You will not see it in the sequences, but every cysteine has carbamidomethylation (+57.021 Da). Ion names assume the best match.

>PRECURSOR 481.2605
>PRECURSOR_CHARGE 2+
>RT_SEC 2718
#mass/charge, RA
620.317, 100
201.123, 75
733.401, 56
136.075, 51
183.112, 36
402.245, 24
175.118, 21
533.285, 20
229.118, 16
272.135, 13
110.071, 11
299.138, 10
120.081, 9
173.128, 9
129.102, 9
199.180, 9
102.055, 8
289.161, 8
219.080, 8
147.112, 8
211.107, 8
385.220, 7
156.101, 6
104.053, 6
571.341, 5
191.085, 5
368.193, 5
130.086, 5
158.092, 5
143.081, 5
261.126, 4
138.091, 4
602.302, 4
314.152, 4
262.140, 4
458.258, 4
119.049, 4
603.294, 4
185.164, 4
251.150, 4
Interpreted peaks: 175.118 = y(1), 289.161 = y(2), 402.245 = y(3), 533.285 = y(4), 620.317 = y(5), 733.401 = y(6), 229.118 = b(2), 158.092 = y(1)-NH3, 272.135 = y(2)-NH3, 385.220 = y(3)-NH3, 602.302 = y(5)-H2O, 603.294 = y(5)-NH3, 211.107 = b(2)-H2O, 102.055 = a(1), 201.123 = a(2), 191.085 = internal SM-CO, 219.080 = internal SM, 104.053 = immonium M
Possible peptides:
  EVISMLNR [confident, 99%]
Chemical formula: C40H72N12O13S; Share of listed intensity explained: 65%; Backbone bonds with an ion: 6 of 7; Neutral mass: 960.506 Da; Stretches of unproven order: E1-V2

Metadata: Sample details: material: cell pellet. Cleaved with trypsin. For these measurements the instrument was Q Exactive.